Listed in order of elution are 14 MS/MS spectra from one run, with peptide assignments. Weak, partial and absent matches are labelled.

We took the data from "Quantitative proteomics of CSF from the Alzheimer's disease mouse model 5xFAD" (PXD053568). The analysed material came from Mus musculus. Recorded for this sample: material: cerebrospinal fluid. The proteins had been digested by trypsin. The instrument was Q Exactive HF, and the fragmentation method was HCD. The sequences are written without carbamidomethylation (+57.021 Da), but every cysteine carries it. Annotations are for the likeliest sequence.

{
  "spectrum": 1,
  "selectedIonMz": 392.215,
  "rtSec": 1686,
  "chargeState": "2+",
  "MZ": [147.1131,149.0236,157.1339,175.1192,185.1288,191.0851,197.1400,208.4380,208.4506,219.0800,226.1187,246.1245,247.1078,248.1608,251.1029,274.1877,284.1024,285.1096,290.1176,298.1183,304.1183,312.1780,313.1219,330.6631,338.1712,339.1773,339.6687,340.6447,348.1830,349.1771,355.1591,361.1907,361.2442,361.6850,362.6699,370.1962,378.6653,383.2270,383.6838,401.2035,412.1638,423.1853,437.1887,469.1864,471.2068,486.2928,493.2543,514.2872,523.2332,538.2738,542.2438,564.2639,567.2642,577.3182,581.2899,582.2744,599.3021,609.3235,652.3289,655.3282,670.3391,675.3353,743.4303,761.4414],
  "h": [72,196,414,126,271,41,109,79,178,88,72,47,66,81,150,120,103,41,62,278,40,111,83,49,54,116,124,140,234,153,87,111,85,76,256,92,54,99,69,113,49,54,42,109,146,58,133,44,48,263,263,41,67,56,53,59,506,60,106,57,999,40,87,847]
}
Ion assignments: 670.3391 y6, 599.3021 y5, 157.1339 a2, 185.1288 b2, 652.3289 y6-H2O, 361.2442 y3, 248.1608 y2, 147.1131 y1, 582.2744 y5-NH3, 423.1853 b4, 581.2899 y5-H2O
Likeliest peptide: LATDLTK plus a sodium ion in place of a proton (+21.982 Da), site not determined
Probability correct: 90%
Precursor neutral mass: 782.415 Da

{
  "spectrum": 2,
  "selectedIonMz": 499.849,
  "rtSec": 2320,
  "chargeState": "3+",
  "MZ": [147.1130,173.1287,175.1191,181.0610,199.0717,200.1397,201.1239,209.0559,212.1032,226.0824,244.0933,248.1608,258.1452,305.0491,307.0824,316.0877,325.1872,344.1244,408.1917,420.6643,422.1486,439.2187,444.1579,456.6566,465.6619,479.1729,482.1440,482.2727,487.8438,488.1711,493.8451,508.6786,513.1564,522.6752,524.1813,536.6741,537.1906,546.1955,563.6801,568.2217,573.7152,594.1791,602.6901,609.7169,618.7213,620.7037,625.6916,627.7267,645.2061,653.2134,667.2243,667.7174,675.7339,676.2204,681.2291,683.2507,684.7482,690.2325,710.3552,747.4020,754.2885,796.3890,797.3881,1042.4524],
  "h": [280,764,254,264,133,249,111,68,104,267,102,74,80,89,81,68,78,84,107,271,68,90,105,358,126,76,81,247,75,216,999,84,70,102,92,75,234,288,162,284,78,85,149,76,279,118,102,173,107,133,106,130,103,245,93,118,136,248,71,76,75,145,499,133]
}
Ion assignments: 493.8451 p-H2O(3+), 546.1955 y9(2+), 568.2217 y4, 147.1130 y1, 618.7213 y10-H2O(2+), 226.0824 b2-H2O, 537.1906 y9-H2O(2+), 627.7267 y10(2+), 684.7482 y11(2+), 683.2507 y5, 408.1917 y3, 244.0933 b2, 508.6786 y8-H2O(2+), 754.2885 y6, 248.1608 y2
Likeliest peptide: ENYGELADCCTK plus a calcium ion in place of two protons (+37.947 Da), site not determined
Probability correct: 90%
Precursor neutral mass: 1496.525 Da

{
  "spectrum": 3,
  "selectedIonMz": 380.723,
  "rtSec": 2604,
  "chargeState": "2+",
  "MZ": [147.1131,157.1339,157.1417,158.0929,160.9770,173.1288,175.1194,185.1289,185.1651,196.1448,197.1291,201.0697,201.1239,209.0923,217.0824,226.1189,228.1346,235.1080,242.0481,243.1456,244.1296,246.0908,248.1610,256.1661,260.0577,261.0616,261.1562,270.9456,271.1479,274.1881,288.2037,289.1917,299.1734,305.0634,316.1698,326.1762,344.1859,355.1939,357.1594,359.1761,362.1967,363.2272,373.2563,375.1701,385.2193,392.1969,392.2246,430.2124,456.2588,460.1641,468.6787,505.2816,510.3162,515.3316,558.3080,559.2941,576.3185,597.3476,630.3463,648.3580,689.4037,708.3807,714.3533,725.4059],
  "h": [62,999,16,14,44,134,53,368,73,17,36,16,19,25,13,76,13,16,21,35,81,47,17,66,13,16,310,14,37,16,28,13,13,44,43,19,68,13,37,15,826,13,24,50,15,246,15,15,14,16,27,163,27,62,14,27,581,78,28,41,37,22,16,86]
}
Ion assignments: 157.1339 a2, 576.3185 y5, 185.1289 b2, 261.1562 y2, 392.1969 y3, 505.2816 y4, 244.1296 y2-NH3, 256.1661 b3, 147.1131 y1, 375.1701 y3-NH3, 246.0908 int. MN, 316.1698 int. ALM, 689.4037 y6, 243.1456 y2-H2O, 559.2941 y5-NH3, 359.1761 int. LMN, 430.2124 int. ALMN
Likeliest peptide: ALALMNK
Probability correct: 99%
Share of listed intensity explained: 58%; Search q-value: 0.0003; Precursor neutral mass: 759.431 Da

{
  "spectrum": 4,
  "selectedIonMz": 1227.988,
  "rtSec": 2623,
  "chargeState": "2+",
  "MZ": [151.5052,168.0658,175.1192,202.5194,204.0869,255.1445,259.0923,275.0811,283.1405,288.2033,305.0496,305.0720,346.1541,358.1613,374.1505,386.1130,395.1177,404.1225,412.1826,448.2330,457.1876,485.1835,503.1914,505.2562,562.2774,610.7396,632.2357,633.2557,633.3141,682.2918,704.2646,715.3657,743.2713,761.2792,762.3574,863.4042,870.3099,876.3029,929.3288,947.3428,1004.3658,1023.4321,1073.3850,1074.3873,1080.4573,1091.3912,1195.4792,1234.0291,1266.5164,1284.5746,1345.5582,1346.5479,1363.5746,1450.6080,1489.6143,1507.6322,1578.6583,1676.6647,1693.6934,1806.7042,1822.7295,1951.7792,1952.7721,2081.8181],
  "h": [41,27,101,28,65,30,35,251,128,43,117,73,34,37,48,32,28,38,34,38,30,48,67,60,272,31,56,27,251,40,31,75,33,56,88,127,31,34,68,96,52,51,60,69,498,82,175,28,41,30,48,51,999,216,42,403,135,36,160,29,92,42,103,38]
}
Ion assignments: 1363.5746 y13, 1080.4573 y10, 1507.6322 y15, 562.2774 y5, 275.0811 b3, 633.3141 y6, 1450.6080 y14, 1195.4792 y11, 1693.6934 y17, 1578.6583 y16, 863.4042 y8, 1952.7721 y19 isotope, 175.1192 y1, 947.3428 b9, 1822.7295 y18, 762.3574 y7, 1091.3912 b11, 1074.3873 b11-H2O isotope, 929.3288 b9-H2O, 503.1914 b5, 505.2562 y4, 1073.3850 b11-H2O, 632.2357 b6, 761.2792 b7, 1004.3658 b10, 1023.4321 y9, 1346.5479 y13-NH3, 374.1505 b4, 485.1835 b5-H2O, 1345.5582 y13-H2O, 288.2033 y2, 1489.6143 y15-H2O, 1951.7792 y19, 1266.5164 y12, 682.2918 y13(2+), 448.2330 y3, 404.1225 int. ADGC, 358.1613 int. VEE, 1676.6647 y17-NH3, 259.0923 int. EE, 876.3029 b8, 346.1541 a4, 743.2713 b7-H2O
Likeliest peptide: GGCVEEEDAGSPADGCTEAGGCLR at M+1
Probability correct: 99%
Share of listed intensity explained: 85%; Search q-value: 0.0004; Precursor neutral mass: 2453.961 Da (M+1 peak)

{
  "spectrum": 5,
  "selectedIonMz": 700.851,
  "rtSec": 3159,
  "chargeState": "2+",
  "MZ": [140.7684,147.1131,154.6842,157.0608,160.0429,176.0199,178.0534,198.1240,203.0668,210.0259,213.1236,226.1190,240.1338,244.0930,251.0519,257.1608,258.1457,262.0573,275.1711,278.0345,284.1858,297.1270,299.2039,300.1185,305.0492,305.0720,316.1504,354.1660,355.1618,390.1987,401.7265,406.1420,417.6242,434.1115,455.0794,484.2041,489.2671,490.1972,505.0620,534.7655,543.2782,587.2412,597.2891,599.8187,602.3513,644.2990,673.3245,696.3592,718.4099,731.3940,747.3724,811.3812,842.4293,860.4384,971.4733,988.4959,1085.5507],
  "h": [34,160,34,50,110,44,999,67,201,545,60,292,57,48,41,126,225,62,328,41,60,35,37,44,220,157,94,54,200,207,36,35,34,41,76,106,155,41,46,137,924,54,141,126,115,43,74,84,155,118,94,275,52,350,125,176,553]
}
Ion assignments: 543.2782 y9(2+), 1085.5507 y9, 860.4384 y7, 275.1711 y2, 226.1190 int. PQ, 258.1457 y2-NH3, 390.1987 y3, 203.0668 b2, 355.1618 int. PQE, 988.4959 y8, 147.1131 y1, 489.2671 y4, 597.2891 int. PQEEL, 534.7655 y9-NH3(2+), 599.8187 y10(2+), 257.1608 y2-H2O, 971.4733 y8-NH3, 731.3940 y6, 602.3513 y5, 484.2041 int. PQEE, 316.1504 b3, 696.3592 int. PQEELV, 198.1240 int. PQ-CO, 842.4293 y7-H2O, 244.0930 int. DQ
Likeliest peptide: SDLPQEELVDQK
Probability correct: 99%
Share of listed intensity explained: 58%; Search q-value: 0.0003; Precursor neutral mass: 1399.687 Da

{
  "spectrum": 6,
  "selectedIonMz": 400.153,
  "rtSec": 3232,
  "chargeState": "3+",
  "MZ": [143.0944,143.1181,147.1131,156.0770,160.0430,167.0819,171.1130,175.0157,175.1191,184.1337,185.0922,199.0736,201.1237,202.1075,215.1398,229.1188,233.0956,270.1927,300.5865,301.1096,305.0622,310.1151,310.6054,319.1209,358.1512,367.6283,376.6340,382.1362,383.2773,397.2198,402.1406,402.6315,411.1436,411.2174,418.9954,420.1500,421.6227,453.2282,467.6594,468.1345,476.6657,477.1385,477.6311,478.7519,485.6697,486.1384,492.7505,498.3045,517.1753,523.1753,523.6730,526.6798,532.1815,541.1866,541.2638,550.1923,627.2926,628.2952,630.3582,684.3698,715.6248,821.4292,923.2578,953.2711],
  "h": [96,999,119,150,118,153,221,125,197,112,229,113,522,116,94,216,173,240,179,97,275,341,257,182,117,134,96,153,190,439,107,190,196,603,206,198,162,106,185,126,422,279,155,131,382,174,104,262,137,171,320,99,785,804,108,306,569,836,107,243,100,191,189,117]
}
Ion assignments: 541.1866 y9-H2O(2+), 201.1237 a2, 476.6657 y8-H2O(2+), 485.6697 y8(2+), 550.1923 y9(2+), 229.1188 b2, 420.1500 y7(2+), 411.1436 y7-H2O(2+), 367.6283 y6-H2O(2+), 147.1131 y1, 376.6340 y6(2+)
Likeliest peptide: VEMSDMSFSK with a calcium ion in place of two protons (+37.947 Da) (unlocalised)
Probability correct: 90%
Precursor neutral mass: 1197.437 Da

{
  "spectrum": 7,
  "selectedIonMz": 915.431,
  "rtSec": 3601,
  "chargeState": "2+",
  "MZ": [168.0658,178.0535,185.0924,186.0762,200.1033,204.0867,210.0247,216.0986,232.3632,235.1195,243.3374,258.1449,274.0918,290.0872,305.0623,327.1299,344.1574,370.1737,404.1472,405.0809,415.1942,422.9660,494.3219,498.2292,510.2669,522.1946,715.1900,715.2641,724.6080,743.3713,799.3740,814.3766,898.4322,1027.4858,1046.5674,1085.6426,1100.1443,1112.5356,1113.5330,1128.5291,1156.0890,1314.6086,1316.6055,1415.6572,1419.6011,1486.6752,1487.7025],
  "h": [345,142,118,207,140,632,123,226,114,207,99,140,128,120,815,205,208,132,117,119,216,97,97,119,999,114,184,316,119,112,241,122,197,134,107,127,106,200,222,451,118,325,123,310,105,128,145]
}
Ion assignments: 510.2669 y4, 1128.5291 y9, 1314.6086 y10, 1415.6572 y11, 799.3740 y6, 216.0986 b3, 415.1942 b5, 344.1574 b4, 327.1299 b4-NH3, 898.4322 y7, 258.1449 y2-H2O, 1027.4858 y8, 498.2292 b6-H2O
Likeliest peptide: SGAQATWTEVSW(+15.99)PHEK
Probability correct: 75%
Lower-ranked matches: something else - 25%
Precursor neutral mass: 1828.847 Da

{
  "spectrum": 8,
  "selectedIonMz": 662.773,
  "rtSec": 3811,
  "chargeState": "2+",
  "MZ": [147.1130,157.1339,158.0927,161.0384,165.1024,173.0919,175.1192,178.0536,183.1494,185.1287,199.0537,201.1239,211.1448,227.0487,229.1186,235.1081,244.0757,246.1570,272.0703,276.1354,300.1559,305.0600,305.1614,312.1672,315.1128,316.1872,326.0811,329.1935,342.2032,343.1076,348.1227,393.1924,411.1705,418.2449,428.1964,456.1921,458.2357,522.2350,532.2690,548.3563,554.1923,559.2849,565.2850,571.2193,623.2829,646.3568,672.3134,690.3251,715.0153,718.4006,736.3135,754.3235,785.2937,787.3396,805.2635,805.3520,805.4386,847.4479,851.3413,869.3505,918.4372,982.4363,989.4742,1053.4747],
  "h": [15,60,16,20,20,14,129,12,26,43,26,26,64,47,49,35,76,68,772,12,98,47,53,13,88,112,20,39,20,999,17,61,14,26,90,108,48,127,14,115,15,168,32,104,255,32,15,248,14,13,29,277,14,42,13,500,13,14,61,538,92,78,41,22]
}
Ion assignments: 343.1076 b3, 272.0703 b2, 869.3505 y7, 805.3520 y7-CH4SO, 754.3235 y6, 623.2829 y5, 690.3251 y6-CH4SO, 559.2849 y5-CH4SO, 175.1192 y1, 522.2350 y4, 456.1921 b4, 571.2193 b5, 300.1559 int. ALD, 918.4372 y8-CH4SO, 428.1964 a4, 315.1128 a3, 982.4363 y8, 244.0757 a2, 246.1570 y2, 393.1924 y3, 851.3413 y7-H2O, 157.1339 int. AL-CO, 229.1186 int. LD, 458.2357 y4-CH4SO, 185.1287 int. AL, 989.4742 y9-CH4SO, 329.1935 y3-CH4SO, 736.3135 y6-H2O, 201.1239 int. LD-CO, 1053.4747 y9, 326.0811 b3-NH3, 348.1227 int. DMT, 158.0927 y1-NH3, 554.1923 b5-NH3, 785.2937 b7-H2O
Likeliest peptide: CQ(-17.03)ALDMTEM(+15.99)AR
Probability correct: 90%
Share of listed intensity explained: 86%; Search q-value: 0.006; Precursor neutral mass: 1323.531 Da

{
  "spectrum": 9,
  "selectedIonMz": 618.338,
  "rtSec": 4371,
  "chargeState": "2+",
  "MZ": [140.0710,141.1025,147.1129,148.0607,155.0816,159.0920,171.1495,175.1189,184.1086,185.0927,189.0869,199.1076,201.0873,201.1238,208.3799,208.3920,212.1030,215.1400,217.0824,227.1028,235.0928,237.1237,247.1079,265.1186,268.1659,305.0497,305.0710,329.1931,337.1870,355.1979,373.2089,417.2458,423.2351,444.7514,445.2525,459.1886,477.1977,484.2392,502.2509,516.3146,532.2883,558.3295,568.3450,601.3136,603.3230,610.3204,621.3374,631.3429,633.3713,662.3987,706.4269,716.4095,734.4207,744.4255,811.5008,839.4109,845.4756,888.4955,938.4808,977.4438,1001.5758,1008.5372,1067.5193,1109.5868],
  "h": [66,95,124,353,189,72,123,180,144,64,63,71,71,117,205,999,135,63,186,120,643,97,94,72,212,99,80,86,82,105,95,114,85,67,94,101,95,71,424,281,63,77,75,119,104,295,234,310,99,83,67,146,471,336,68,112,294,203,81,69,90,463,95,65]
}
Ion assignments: 235.0928 y2, 734.4207 b7, 502.2509 y5, 148.0607 y1, 621.3374 b6, 268.1659 int. LPG, 888.4955 b9, 217.0824 y2-H2O, 716.4095 b7-H2O, 355.1979 int. PGLS, 603.3230 b6-H2O, 633.3713 int. PLTHAL, 1001.5758 b10, 423.2351 int. LTHA, 484.2392 y5-H2O, 199.1076 b2, 444.7514 b9(2+), 706.4269 a7, 532.2883 b5-H2O
Likeliest peptide: TPLTHALPGLSE
Probability correct: 99%
Share of listed intensity explained: 35%; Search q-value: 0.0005; Precursor neutral mass: 1234.661 Da

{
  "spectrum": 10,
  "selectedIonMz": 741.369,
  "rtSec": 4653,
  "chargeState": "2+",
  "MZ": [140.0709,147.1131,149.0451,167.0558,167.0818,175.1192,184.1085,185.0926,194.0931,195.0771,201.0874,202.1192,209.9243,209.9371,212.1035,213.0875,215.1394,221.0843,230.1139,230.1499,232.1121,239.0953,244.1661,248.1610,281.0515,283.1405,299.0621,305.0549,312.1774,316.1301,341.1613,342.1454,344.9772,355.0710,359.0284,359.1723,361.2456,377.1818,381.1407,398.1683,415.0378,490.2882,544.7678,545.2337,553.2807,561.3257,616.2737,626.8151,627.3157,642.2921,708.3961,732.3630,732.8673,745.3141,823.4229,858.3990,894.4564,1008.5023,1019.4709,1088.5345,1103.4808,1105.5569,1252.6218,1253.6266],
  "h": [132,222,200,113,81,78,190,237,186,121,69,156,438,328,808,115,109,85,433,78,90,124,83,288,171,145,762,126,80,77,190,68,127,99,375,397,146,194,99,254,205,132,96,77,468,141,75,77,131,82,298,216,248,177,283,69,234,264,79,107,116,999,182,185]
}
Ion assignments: 1105.5569 y10, 212.1035 b2-H2O, 553.2807 y10(2+), 230.1139 b2, 359.1723 b3-H2O, 708.3961 y6, 248.1610 y2, 823.4229 y7, 1008.5023 y9, 398.1683 int. PNAD, 732.8673 p-H2O(2+) isotope, 894.4564 y8, 147.1131 y1, 732.3630 p-H2O(2+), 377.1818 b3, 1253.6266 y11 isotope, 1252.6218 y11, 202.1192 a2, 361.2456 y3, 283.1405 int. PNA, 561.3257 y5, 490.2882 y4, 1103.4808 b10-H2O, 213.0875 b2-NH3, 215.1394 int. IT, 1088.5345 y10-NH3, 544.7678 y10-NH3(2+), 642.2921 b6-NH3, 230.1499 y2-H2O, 545.2337 int. PNADF, 626.8151 y11(2+), 616.2737 int. PNADFA, 201.0874 int. AE
Likeliest peptide: QTFPNADFAEITK
Probability correct: 99%
Share of listed intensity explained: 59%; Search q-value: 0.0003; Precursor neutral mass: 1480.723 Da

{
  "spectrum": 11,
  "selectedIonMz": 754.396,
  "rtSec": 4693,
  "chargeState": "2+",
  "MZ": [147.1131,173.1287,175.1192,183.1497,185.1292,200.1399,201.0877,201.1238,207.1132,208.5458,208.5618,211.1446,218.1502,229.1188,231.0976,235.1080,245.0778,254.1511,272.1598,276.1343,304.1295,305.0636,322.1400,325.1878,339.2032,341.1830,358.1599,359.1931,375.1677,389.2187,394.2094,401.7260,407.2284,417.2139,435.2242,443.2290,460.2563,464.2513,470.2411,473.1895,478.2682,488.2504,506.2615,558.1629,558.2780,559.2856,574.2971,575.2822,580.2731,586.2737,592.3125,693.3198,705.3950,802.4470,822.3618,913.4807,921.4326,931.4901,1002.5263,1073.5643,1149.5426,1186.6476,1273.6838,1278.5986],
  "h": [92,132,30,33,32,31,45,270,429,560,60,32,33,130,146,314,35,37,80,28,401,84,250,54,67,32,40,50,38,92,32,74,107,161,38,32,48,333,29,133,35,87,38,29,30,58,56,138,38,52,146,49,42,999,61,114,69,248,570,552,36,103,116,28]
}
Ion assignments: 802.4470 y7, 1002.5263 y9, 1073.5643 y10, 207.1132 a2, 304.1295 b3-H2O, 464.2513 y4, 235.1080 b2, 201.1238 int. SL, 322.1400 b3, 931.4901 y8, 417.2139 b4-H2O, 592.3125 y5, 575.2822 y5-NH3, 173.1287 int. SL-CO, 1273.6838 y12, 913.4807 y8-H2O, 407.2284 y3, 1186.6476 y11, 147.1131 y1, 389.2187 y3-H2O, 488.2504 b5-H2O, 272.1598 int. SLA, 401.7260 y7(2+), 339.2032 int. PIQ, 559.2856 b6-H2O, 201.0877 int. AE, 705.3950 y6, 506.2615 b5, 435.2242 b4, 254.1511 int. SLA-H2O, 478.2682 a5, 183.1497 int. PI-CO, 211.1446 int. PI, 185.1292 int. LA
Likeliest peptide: SFSLAAEPIQGPYK
Probability correct: 99%
Share of listed intensity explained: 75%; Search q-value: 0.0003; Precursor neutral mass: 1506.777 Da

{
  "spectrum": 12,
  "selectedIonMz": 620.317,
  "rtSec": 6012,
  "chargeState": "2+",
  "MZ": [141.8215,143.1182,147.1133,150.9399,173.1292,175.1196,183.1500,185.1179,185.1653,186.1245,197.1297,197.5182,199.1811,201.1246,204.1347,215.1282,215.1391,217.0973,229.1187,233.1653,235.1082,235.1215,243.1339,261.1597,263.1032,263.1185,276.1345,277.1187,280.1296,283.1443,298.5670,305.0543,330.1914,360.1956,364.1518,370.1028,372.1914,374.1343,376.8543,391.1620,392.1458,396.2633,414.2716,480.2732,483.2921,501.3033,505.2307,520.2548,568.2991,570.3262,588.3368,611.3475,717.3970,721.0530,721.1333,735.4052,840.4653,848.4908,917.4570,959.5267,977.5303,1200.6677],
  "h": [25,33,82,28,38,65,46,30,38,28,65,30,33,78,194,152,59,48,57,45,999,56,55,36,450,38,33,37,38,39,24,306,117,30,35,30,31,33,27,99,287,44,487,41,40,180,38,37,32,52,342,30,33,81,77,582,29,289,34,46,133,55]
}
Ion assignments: 235.1082 a2, 735.4052 y7, 414.2716 y4, 263.1032 b2, 588.3368 y6, 848.4908 y8, 392.1458 b3, 204.1347 y2, 501.3033 y5, 977.5303 y9, 147.1133 y1, 215.1391 int. Q(+0.98)L-CO, 243.1339 int. Q(+0.98)L, 570.3262 y6-H2O, 959.5267 y9-H2O, 233.1653 int. LF-CO, 396.2633 y4-H2O, 483.2921 y5-H2O, 505.2307 b4, 277.1187 int. FQ(+0.98), 261.1597 int. LF, 364.1518 a3, 374.1343 b3-H2O, 717.3970 y7-H2O, 186.1245 y2-H2O
Likeliest peptide: DFQ(+0.98)LFSSPLGK
Probability correct: 99%
Share of listed intensity explained: 69%; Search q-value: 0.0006; Precursor neutral mass: 1238.619 Da

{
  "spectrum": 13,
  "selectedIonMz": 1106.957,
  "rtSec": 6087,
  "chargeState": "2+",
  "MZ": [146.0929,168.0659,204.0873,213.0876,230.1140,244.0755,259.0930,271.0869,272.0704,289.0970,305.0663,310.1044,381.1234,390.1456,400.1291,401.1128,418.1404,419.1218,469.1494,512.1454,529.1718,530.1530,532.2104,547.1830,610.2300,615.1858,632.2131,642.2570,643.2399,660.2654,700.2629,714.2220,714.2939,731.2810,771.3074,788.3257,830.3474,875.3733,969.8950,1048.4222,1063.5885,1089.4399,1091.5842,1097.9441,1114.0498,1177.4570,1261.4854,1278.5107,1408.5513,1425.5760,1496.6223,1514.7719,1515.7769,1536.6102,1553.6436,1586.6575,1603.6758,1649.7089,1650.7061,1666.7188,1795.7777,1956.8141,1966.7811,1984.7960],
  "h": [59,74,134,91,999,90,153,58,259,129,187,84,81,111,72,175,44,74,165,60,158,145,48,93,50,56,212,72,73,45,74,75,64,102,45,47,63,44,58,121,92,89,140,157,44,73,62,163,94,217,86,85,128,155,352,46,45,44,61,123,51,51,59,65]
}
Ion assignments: no ion series assigned
Likeliest peptide: not identified
Precursor neutral mass: 2211.899 Da

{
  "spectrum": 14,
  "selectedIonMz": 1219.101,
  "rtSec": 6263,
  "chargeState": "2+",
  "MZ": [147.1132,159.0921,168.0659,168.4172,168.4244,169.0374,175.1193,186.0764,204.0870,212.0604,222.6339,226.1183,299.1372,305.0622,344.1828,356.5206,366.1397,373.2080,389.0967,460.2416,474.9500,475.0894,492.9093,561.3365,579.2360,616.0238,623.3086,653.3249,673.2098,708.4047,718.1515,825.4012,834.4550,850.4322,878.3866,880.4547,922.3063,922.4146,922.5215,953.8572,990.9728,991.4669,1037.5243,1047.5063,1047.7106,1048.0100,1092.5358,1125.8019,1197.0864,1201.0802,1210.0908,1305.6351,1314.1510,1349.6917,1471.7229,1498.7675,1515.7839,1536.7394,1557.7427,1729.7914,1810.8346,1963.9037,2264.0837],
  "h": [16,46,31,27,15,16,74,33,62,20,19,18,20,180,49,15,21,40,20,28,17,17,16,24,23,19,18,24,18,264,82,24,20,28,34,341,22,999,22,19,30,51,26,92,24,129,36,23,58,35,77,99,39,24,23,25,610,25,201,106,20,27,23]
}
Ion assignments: 922.4146 b9, 1515.7839 y14, 880.4547 y8, 708.4047 y6, 1557.7427 b15, 1048.0100 y20(2+) isotope, 1729.7914 b17, 1047.5063 y20(2+), 1210.0908 p-H2O(2+), 175.1193 y1, 991.4669 y19(2+) isotope, 344.1828 b3, 1092.5358 y10, 990.9728 y19(2+), 1963.9037 b19, 1498.7675 y14-NH3, 561.3365 y5
Likeliest peptide: TLEIPGSSDPNIVPDGDFSSLVR with a sodium ion in place of a proton (+21.982 Da) (unlocalised)
Probability correct: 40%
Lower-ranked matches: something else - 60%
Precursor neutral mass: 2436.187 Da